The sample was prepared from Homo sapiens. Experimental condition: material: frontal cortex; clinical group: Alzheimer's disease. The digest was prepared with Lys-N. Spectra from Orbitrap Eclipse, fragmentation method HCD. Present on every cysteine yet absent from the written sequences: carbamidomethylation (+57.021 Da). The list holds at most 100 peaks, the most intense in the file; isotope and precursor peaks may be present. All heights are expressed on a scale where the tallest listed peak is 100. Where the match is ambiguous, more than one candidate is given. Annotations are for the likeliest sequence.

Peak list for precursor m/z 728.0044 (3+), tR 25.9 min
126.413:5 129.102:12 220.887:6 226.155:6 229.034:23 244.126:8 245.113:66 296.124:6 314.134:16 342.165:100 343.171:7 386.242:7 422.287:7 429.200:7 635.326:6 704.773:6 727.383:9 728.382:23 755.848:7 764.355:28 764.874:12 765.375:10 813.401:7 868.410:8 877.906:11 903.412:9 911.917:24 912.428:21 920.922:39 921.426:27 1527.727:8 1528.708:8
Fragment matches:
226.155 → int PK
245.113 → y(2)
296.124 → int PES-H2O
314.134 → int PES
342.165 → y(3)
343.171 → y(3) iso1
386.242 → b(3)
429.200 → y(4)
635.326 → b(11)++
755.848 → b(13)-NH3++
764.355 → b(13)++
868.410 → b(15)-H2O++
911.917 → b(16)-H2O++
920.922 → b(16)++
921.426 → b(16)++ iso1
1527.727 → b(13)
Peptide matches:
  KEKTPSPKEEDEEPESPPE | fairly high
Mods: none
Mass error: -2.2 ppm
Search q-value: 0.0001
Neutral mass: 2180.991 Da
Residues whose order the peaks leave open: K1-K3, T4-D11, P14-E15, P18-E19